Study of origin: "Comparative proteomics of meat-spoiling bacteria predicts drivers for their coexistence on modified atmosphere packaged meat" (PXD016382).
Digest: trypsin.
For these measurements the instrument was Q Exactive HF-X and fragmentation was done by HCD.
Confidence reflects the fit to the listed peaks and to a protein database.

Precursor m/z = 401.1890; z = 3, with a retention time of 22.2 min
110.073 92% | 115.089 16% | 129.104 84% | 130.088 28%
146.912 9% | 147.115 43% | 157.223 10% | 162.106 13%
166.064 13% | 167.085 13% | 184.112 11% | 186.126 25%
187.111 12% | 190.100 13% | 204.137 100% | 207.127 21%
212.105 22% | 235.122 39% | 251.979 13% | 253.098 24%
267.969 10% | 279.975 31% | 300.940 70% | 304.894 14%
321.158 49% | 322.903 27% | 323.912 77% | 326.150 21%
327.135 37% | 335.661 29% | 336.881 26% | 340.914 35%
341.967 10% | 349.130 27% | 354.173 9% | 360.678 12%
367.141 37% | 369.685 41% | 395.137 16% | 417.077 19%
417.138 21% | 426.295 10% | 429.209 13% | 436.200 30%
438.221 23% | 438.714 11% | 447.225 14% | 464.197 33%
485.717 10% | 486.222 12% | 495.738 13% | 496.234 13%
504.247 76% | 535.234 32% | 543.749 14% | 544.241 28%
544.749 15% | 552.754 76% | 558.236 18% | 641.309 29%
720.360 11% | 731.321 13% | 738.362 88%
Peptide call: PNDHPHGGGEGK
Match probability: 99%
Mods: none
Chemical formula: C49H72N18O18
Bonds covered: 9 of 11
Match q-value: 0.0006
Cleavage: one end was not made by the enzyme
Fragment matches:
147.115 → y1
204.137 → y2
447.225 → y5
504.247 → y6
641.309 → y7
321.158 → y7++
738.362 → y8
369.685 → y8++
438.221 → y9++
552.754 → y11++
212.105 → b2
327.135 → b3
464.197 → b4
129.104 → y1-H2O
130.088 → y1-NH3
186.126 → y2-H2O
187.111 → y2-NH3
720.360 → y8-H2O
360.678 → y8-H2O++
543.749 → y11-H2O++
544.241 → y11-NH3++
184.112 → a2
436.200 → a4
207.127 → internal-HP-CO
235.122 → internal-HP
253.098 → internal-DH
367.141 → internal-NDH
535.234 → internal-PHGGGE
110.073 → imm. H